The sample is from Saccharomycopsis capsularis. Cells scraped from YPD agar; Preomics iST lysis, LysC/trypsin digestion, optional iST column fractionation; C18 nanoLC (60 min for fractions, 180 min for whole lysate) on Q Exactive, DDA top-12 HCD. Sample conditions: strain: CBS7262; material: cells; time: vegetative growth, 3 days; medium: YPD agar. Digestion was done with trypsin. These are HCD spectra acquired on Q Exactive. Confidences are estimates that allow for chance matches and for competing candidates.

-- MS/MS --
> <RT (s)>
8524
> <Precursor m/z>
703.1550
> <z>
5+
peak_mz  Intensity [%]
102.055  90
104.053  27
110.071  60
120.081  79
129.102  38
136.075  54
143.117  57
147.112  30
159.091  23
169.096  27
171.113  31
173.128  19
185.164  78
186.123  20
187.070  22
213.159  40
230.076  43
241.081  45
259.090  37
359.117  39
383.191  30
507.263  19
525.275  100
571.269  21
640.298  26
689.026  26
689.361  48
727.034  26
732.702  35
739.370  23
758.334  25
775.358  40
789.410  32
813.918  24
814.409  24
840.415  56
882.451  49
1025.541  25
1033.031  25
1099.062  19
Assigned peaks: 147.11 (y1), 525.28 (y5), 640.30 (y6), 739.37 (y7), 840.42 (y8), 1025.54 (y9), 813.92 (y15^2+), 882.45 (y16^2+), 1033.03 (y19^2+), 689.03 (y19^3+), 732.70 (y20^3+), 789.41 (y22^3+), 213.16 (b2), 571.27 (b5), 775.36 (b7), 129.10 (y1-18), 507.26 (y5-18), 758.33 (b7-17), 185.16 (a2), 143.12 (internal-GI-28), 171.11 (internal-GI), 187.07 (internal-EG), 230.08 (internal-ND), 241.08 (internal-EE-18), 259.09 (internal-EE), 359.12 (internal-NDE), 102.06 (imm E), 104.05 (imm M), 110.07 (imm H), 120.08 (imm F), 689.36 (y19^3+ M+1)
Plausible peptides:
- VINDEFGIEEGLMTTVHSITATQK(cam)TVDGPSHK: 40%